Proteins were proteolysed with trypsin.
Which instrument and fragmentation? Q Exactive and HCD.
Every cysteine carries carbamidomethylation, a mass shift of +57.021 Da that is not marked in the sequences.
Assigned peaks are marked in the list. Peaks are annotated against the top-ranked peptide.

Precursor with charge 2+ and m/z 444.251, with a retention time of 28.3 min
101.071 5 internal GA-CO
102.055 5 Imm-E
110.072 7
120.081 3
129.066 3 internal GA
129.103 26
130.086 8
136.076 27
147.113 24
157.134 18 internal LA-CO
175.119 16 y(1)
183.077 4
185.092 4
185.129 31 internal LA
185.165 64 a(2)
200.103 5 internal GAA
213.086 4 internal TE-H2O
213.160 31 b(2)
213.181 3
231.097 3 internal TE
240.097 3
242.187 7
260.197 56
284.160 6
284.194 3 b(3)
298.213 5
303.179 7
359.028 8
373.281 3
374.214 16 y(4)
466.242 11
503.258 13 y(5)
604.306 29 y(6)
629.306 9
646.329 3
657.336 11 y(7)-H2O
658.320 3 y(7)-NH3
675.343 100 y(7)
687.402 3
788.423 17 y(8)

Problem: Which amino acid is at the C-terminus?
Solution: Residue: arginine (R).

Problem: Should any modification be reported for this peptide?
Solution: None to report.

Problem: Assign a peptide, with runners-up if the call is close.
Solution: VLATEGAAR
Confidence in the match: 99%

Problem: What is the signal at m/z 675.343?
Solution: m/z 675.343 is assigned as y(7), that is, the last 7 residues (ATEGAAR), charge 1+.

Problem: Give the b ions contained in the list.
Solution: b2 and b3.

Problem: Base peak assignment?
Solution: m/z 675.343 is labelled y(7), which refers to the last 7 residues (ATEGAAR), charge 1+.

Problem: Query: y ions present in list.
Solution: y1, y4, y5, y6, y7 and y8.